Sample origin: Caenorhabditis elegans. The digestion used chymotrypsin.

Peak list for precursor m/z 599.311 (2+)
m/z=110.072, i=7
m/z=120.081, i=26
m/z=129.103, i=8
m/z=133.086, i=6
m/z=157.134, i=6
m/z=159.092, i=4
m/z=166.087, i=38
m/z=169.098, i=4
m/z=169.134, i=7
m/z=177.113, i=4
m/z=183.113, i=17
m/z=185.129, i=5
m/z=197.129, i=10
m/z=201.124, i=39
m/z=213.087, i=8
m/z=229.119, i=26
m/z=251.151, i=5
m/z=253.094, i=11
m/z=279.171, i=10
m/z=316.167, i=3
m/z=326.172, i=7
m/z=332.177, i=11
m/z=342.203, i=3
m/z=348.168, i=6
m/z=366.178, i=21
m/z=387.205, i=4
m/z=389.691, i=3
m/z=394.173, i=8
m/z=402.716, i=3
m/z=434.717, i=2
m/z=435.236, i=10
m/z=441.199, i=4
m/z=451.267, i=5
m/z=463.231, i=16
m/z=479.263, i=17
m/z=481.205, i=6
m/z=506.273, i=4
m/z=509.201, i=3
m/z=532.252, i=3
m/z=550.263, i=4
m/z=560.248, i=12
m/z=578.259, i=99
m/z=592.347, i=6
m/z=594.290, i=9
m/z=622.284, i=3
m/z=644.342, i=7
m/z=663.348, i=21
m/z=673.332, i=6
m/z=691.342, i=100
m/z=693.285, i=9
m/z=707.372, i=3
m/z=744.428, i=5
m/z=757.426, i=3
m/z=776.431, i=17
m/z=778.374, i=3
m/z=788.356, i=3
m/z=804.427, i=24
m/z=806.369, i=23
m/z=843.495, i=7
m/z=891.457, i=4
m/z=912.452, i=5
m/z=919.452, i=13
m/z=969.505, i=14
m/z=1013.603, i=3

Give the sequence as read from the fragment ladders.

Precursor at m/z 599.311 and 2+, hence neutral mass 1196.607 Da.

y ions in order from the C-terminus, measured from water plus a proton (19.018):
y1 166.087: +147.069 = F
y2 279.171: +113.084 = L/I
y ion 644.342: +365.171 = an unresolved gap
y ion 757.426: +113.084 = L/I
y ion 969.505: +212.079 = a mass that would fit D + P
From the end of the y ladder to the whole peptide (MH+): 228.11 = a mass that would fit D + L/I, or E + V, or M + P

b ladder as read from the N-terminus, with a proton (1.007) as the base:
b2 229.119: +228.112 = a mass that would fit D + L/I, or E + V, or M + P
b3 326.172: +97.053 = P
b4 441.199: +115.027 = D
b6 691.342: +250.143 = a mass that would fit H + L/I
b7 806.369: +115.027 = D
b8 919.452: +113.083 = L/I
From: last b ion; to: whole peptide (MH+ - H2O); difference: 260.15 = a mass that would fit F + L/I

From b 691.342, y 644.342 and the neutral mass: 137.06 = H

These steps get as far as <gap 228.112>PDLHDLLF, leaving the gaps open. Any L could be I.

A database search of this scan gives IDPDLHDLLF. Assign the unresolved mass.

228.112 = ID (calculated 228.111)
Total: 1196.608 Da calculated, 1196.607 Da from the precursor.

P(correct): 99%
Explained peaks: 110.07 is imm H, 120.08 is imm F, 166.09 is y1, 201.12 is a2, 213.09 is DP internal, 229.12 is b2, 251.15 is LH internal, 253.09 is HD internal, 279.17 is y2, 326.17 is b3, 342.20 is DLL internal, 366.18 is DLH internal, 441.20 is b4, 463.23 is PDLH internal, 479.26 is LHDL internal, 481.21 is DLHD internal, 578.26 is PDLHD internal, 644.34 is y5, 663.35 is a6, 673.33 is b6-H2O, 691.34 is b6, 757.43 is y6, 778.37 is a7, 788.36 is b7-H2O, 806.37 is b7, 891.46 is a8, 919.45 is b8, 969.51 is y8